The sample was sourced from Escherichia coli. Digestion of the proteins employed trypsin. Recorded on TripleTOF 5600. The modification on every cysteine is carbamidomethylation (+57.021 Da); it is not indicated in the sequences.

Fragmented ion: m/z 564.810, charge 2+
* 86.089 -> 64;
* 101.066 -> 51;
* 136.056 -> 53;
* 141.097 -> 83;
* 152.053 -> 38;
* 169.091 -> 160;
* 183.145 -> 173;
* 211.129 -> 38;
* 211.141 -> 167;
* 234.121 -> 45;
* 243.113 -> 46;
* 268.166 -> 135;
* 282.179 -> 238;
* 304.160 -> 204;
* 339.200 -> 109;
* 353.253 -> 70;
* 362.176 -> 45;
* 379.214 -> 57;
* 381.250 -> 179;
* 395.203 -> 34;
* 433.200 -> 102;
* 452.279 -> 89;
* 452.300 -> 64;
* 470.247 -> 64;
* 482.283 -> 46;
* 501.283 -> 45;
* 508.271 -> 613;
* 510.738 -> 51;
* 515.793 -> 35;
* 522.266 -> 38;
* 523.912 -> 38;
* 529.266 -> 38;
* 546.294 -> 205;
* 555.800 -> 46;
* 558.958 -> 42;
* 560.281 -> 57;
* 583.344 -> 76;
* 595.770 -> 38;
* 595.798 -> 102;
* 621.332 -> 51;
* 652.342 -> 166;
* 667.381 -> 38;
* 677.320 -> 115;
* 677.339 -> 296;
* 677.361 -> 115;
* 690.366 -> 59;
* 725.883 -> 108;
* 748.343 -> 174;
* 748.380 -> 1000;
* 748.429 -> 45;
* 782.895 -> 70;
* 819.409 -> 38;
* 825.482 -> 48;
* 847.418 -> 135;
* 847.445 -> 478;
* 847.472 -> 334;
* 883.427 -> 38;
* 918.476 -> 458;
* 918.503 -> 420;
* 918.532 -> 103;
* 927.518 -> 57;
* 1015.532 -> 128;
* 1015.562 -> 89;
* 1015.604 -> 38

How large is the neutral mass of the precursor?
That works out to 1127.605 Da: (m/z − 1.00728) × 2.

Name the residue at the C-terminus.
R, that is, arginine.

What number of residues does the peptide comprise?
Peptide length = 10 residues.

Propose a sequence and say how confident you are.
1. LPAVAMLEER [very strong, 99%]

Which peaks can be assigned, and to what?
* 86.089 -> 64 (?);
* 101.066 -> 51 (?);
* 136.056 -> 53 (?);
* 141.097 -> 83 (?);
* 152.053 -> 38 (?);
* 169.091 -> 160 (?);
* 183.145 -> 173 (?);
* 211.129 -> 38 (?);
* 211.141 -> 167 (b2);
* 234.121 -> 45 (?);
* 243.113 -> 46 (?);
* 268.166 -> 135 (PAV internal);
* 282.179 -> 238 (b3);
* 304.160 -> 204 (y2);
* 339.200 -> 109 (PAVA internal);
* 353.253 -> 70 (a4);
* 362.176 -> 45 (?);
* 379.214 -> 57 (?);
* 381.250 -> 179 (b4);
* 395.203 -> 34 (?);
* 433.200 -> 102 (y3);
* 452.279 -> 89 (b5);
* 452.300 -> 64 (?);
* 470.247 -> 64 (PAVAM internal);
* 482.283 -> 46 (?);
* 501.283 -> 45 (?);
* 508.271 -> 613 (y9^2);
* 510.738 -> 51 (?);
* 515.793 -> 35 (?);
* 522.266 -> 38 (?);
* 523.912 -> 38 (?);
* 529.266 -> 38 (y4-NH3);
* 546.294 -> 205 (y4);
* 555.800 -> 46 (precursor-H2O^2);
* 558.958 -> 42 (?);
* 560.281 -> 57 (?);
* 583.344 -> 76 (?);
* 595.770 -> 38 (?);
* 595.798 -> 102 (?);
* 621.332 -> 51 (?);
* 652.342 -> 166 (?);
* 667.381 -> 38 (?);
* 677.320 -> 115 (y5);
* 677.339 -> 296 (?);
* 677.361 -> 115 (?);
* 690.366 -> 59 (?);
* 725.883 -> 108 (?);
* 748.343 -> 174 (?);
* 748.380 -> 1000 (y6);
* 748.429 -> 45 (?);
* 782.895 -> 70 (?);
* 819.409 -> 38 (?);
* 825.482 -> 48 (?);
* 847.418 -> 135 (?);
* 847.445 -> 478 (y7);
* 847.472 -> 334 (?);
* 883.427 -> 38 (?);
* 918.476 -> 458 (y8);
* 918.503 -> 420 (?);
* 918.532 -> 103 (?);
* 927.518 -> 57 (?);
* 1015.532 -> 128 (y9);
* 1015.562 -> 89 (?);
* 1015.604 -> 38 (?)

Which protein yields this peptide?
Phosphoglycerate kinase (pgk, Q8XD03), residues 375 to 384.

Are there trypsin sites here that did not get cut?
Zero.